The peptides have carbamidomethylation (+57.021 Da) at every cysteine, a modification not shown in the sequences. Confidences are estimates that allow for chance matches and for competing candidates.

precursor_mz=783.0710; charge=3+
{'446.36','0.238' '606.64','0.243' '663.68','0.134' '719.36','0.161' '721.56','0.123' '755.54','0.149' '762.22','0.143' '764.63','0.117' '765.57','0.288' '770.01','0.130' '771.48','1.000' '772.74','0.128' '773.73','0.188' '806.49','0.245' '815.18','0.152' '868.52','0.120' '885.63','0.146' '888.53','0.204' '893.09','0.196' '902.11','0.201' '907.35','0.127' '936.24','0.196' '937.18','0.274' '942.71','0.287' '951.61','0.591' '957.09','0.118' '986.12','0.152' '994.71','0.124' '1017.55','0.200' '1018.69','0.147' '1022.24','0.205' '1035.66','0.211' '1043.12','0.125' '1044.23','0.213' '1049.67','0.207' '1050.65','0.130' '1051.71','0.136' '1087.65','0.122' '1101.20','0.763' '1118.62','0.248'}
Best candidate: FLADHGNIFTITEDEVVSVIK [0.90]
Modifications: none | Molecular formula: C107H167N25O34 | Precursor error: -8.3 ppm | Cleavages seen: 7 of 20 | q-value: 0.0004 | Species: Magallana gigas
Matched peaks:
{'446.36','0.238' [y4+] '606.64','0.243' [?] '663.68','0.134' [?] '719.36','0.161' [?] '721.56','0.123' [b13-H2O++] '755.54','0.149' [y7-H2O+] '762.22','0.143' [?] '764.63','0.117' [?] '765.57','0.288' [?] '770.01','0.130' [?] '771.48','1.000' [?] '772.74','0.128' [?] '773.73','0.188' [?] '806.49','0.245' [?] '815.18','0.152' [?] '868.52','0.120' [b8+] '885.63','0.146' [?] '888.53','0.204' [y8+] '893.09','0.196' [b16-H2O++] '902.11','0.201' [b16++] '907.35','0.127' [?] '936.24','0.196' [?] '937.18','0.274' [?] '942.71','0.287' [?] '951.61','0.591' [?] '957.09','0.118' [?] '986.12','0.152' [b18-H2O++] '994.71','0.124' [?] '1017.55','0.200' [y9+] '1018.69','0.147' [y9+ 13C] '1022.24','0.205' [?] '1035.66','0.211' [?] '1043.12','0.125' [?] '1044.23','0.213' [y19++] '1049.67','0.207' [?] '1050.65','0.130' [?] '1051.71','0.136' [?] '1087.65','0.122' [?] '1101.20','0.763' [?] '1118.62','0.248' [y10+]}

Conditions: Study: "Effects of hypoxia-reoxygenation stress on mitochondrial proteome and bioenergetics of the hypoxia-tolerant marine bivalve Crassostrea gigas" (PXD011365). Species: Magallana gigas. Conditions of this sample: material: gill mitochondria; extract: phosphoprotein-enriched mitochondrial proteins. Enzyme used for proteolysis: trypsin. Fragment masses are of low resolution, good to about 0.5 m/z.